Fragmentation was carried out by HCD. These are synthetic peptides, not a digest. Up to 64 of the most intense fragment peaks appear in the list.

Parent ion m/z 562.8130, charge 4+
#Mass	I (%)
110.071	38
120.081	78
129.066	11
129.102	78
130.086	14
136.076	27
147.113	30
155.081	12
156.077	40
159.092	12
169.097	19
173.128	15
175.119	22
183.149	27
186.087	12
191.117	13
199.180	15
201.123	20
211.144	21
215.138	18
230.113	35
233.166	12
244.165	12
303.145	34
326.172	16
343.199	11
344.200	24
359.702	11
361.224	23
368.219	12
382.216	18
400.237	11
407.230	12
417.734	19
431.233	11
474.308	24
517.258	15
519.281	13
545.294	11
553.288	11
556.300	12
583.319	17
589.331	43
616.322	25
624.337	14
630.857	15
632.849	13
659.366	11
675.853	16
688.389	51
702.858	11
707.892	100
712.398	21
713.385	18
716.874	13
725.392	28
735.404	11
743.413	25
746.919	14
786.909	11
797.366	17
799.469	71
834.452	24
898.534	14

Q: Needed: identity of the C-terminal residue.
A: Arginine (R)

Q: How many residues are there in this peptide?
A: 22 residues in total.

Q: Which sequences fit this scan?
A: GQGRPGPLAPGPHQVPLDLVSR
Confidence: 0.99

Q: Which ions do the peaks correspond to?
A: y1 = 175.119, y3 = 361.224, y4 = 474.308, y5 = 589.331, y7 = 799.469, y7++ = 400.237, y8 = 898.534, y11++ = 630.857, y12++ = 659.366, y13++ = 707.892, y14++ = 743.413, y20+++ = 688.389, b2 = 186.087, b6 = 553.288, b8++ = 382.216, b9 = 834.452, b9++ = 417.734, b14++ = 675.853, b15++ = 725.392, y3-NH3 = 344.200, y6-NH3++ = 343.199, b15-NH3++ = 716.874, internal-PG = 155.081, internal-AP = 169.097, internal-PL-CO = 183.149, internal-PL = 211.144, internal-PLD = 326.172, internal-PGPHQV = 616.322, imm. H = 110.071

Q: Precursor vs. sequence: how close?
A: The mass error is -0.3 ppm, as the calculated m/z is 562.8132.